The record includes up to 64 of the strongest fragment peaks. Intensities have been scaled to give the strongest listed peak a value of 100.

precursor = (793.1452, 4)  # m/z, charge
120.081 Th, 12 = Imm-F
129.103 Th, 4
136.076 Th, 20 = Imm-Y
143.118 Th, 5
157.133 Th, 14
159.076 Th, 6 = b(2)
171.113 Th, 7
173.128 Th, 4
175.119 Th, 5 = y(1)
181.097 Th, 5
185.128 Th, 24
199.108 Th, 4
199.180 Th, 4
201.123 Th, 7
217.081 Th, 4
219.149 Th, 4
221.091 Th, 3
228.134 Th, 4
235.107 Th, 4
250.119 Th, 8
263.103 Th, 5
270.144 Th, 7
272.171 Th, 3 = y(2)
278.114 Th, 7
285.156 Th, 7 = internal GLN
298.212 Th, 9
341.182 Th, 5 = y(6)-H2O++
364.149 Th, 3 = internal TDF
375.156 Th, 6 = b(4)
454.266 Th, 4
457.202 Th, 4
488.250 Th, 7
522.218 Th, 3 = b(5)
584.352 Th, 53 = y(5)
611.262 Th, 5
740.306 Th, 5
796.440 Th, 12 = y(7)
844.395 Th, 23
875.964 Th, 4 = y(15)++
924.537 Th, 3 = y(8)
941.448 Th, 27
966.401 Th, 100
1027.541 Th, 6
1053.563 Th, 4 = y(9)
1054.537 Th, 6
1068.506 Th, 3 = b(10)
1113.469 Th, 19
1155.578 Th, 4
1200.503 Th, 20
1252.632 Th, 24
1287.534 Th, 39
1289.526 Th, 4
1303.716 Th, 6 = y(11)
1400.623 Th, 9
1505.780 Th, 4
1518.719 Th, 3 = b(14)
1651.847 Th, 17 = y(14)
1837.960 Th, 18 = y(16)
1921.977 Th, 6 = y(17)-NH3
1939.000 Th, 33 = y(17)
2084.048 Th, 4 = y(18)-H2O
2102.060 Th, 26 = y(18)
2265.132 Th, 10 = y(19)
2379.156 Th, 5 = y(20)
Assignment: ASTDFVGLNYYTSVFSNHLEKPDPSKPR
Conf.: near certain
Theoretical neutral mass: 3168.5516 Da; Error: +0.0 ppm; Matched intensity: 39%; Backbone bonds with an ion: 17 of 27; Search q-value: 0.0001; Order not shown by the fragments: A1-S2, T3-D4, V6-L8, F15-N17, H18-L19, P22-D23, P24-K26

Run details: Sample source (organism): Arabidopsis thaliana. The sample: strain: Col-0; material: root; treatment: biotin 150 µM, 1 h; extract: streptavidin pull-down of biotinylated proteins. Protein digestion was performed with trypsin. Instrument | Q Exactive HF. Charge deconvolution was applied to those fragments whose charge was readable.